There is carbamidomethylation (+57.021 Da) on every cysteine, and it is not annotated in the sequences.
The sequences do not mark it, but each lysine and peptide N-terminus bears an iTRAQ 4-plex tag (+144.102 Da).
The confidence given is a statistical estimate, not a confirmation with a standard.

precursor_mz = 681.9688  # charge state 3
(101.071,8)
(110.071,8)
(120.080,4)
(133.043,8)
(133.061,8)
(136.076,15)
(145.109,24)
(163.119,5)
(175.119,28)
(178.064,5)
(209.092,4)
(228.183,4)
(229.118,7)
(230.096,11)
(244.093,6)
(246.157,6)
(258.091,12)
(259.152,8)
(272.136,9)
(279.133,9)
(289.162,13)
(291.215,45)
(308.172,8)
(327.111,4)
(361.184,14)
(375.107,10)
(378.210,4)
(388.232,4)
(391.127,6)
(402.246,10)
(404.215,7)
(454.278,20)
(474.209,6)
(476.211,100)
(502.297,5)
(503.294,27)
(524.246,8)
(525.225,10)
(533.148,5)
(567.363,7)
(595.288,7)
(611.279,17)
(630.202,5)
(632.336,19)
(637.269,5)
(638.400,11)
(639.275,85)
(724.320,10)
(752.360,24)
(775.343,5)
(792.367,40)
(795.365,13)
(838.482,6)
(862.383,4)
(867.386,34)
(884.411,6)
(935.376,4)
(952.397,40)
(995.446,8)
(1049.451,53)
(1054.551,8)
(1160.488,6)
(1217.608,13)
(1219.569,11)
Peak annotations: 175.119 = y1+ +R; 289.162 = y2+ +N; 402.246 = y3+ +I; 503.294 = y4+ +T; 632.336 = y5+ +E; 792.367 = y6+ +C; 952.397 = y7+ +C; 1049.451 = y8+ +P; 525.225 = y8++; 246.157 = b1+ +T; 361.184 = b2+ +D; 476.211 = b3+ +D; 639.275 = b4+ +Y; 752.360 = b5+ +L; 867.386 = b6+ +D; 995.446 = b7+ +Q; 272.136 = y2-NH3+; 775.343 = y6-NH3+; 935.376 = y7-NH3+; 1160.488 = y9-NH3+; 611.279 = a4+; 229.118 = internal LD; 230.096 = internal PC-CO; 244.093 = internal DQ; 258.091 = internal PC; 391.127 = internal CET; 101.071 = imm Q; 133.043 = imm C(cam); 136.076 = imm Y; 145.109 = cleaved tag
Candidate peptides: {"TDDYLDQPCCETINR": 0.99}
Mods: only the fixed ones
Molecular formula: C80[13C]3H130N23[15N]O32S2
Explained intensity: 69%
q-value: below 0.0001
Source protein: Rab GDP dissociation inhibitor beta (Gdi2, Q61598)
Position in protein: 194-208
Taxon: Mus musculus
Neutral mass: 2042.885 Da
Stretches of unproven order: none

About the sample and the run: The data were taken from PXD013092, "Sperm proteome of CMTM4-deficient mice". Species sampled: Mus musculus. Experimental condition: material: sperm; itraq mix: Cmtm4 knockout and wild type. The sample was digested using trypsin. Spectra from Q Exactive.